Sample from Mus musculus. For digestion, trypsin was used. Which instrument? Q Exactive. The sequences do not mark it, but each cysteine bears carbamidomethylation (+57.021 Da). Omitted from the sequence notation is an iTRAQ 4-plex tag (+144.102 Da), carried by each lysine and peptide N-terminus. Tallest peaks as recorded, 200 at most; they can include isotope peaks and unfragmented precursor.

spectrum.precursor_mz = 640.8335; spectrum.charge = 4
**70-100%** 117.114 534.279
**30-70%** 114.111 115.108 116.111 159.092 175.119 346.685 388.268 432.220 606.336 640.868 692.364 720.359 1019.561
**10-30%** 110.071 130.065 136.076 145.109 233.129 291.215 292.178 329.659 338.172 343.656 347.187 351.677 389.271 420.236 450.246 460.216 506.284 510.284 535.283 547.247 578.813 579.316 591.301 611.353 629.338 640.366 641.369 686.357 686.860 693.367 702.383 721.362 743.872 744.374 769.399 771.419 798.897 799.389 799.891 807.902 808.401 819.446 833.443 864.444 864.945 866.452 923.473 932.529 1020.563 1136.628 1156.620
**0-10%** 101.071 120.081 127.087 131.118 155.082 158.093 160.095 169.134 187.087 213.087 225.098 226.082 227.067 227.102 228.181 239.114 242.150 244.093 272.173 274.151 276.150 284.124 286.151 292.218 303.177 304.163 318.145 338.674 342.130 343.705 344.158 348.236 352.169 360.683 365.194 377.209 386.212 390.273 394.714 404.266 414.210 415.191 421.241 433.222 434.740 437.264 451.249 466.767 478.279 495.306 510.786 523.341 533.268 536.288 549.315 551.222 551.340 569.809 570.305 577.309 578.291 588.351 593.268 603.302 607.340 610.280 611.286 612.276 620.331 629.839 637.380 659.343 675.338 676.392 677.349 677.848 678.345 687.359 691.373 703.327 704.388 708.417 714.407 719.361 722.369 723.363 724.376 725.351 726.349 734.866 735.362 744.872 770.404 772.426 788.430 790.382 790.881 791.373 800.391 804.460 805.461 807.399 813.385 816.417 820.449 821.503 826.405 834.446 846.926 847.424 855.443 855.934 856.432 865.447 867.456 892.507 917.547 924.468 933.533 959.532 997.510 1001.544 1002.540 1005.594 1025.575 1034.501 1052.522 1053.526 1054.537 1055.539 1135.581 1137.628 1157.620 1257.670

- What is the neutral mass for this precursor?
  Take the m/z, subtract 1.00728, multiply what remains by 4, and you get 2559.305 Da.

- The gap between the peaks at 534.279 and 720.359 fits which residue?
  Measured gap 186.080 versus residue mass 186.079: a match to tryptophan (W).

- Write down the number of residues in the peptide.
  18 residues.

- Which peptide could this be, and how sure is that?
  FQNWLLQDNTHSIKDQER
Estimated confidence: firm

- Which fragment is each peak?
  534.279 b3, 117.114 reporter ion, 159.092 imm W, 720.359 b4, 116.111 reporter ion, 432.220 y3, 692.364 a4, 1019.561 y7, 175.119 y1, 114.111 reporter ion, 115.108 reporter ion, 799.389 y12-NH3++, 578.813 y8++, 110.071 imm H, 686.357 y10++, 833.443 b5, 145.109 tag ion, 535.283 b3 iso1, 420.236 b2, 721.362 b4 iso1, 864.444 y13++, 510.284 y7++, 743.872 y11++, 799.891 y12-NH3++ iso1, 819.446 y5, 686.860 y10++ iso1, 1020.563 y7 iso1, 864.945 y13++ iso1, 629.338 y9++, 1156.620 y8, 808.401 y12++ iso1, 579.316 y8++ iso1, 807.902 y12++, 693.367 a4 iso1, 506.284 a3, 932.529 y6, 547.247 y4, 744.374 y11++ iso1, 292.178 b1, 798.897 y12-H2O++, 433.222 y3 iso1, 120.081 imm F, 677.848 y10-NH3++, 834.446 b5 iso1, 160.095 imm W iso1, 510.786 y7++ iso1, 816.417 b5-NH3, 855.934 y13-NH3++, 158.093 y1-NH3, 1157.620 y8 iso1, 244.093 int(QD), 101.071 imm Q, 414.210 y3-H2O, 735.362 y11-NH3++, 242.150 int(LQ), 466.767 y6++, 569.809 y8-H2O++, 855.443 y13-H2O++, 588.351 int(SIKD), 629.839 y9++ iso1, 1002.540 y7-NH3, 687.359 y10++ iso2, 304.163 y2, 620.331 y9-H2O++, 386.212 y8+++, 800.391 y12-NH3++ iso2, 865.447 y13++ iso2, 856.432 y13-NH3++ iso1, 1257.670 y9, 820.449 y5 iso1, 677.349 y10-H2O++, 933.533 y6 iso1, 1001.544 y7-H2O, 734.866 y11-H2O++, 744.872 y11++ iso2, 678.345 y10-NH3++ iso1, 415.191 y3-NH3, 239.114 int(TH), 536.288 b3 iso2, 286.151 y2-H2O, 703.327 b4-NH3, 421.241 b2 iso1, 225.098 int(HS), 722.369 b4 iso2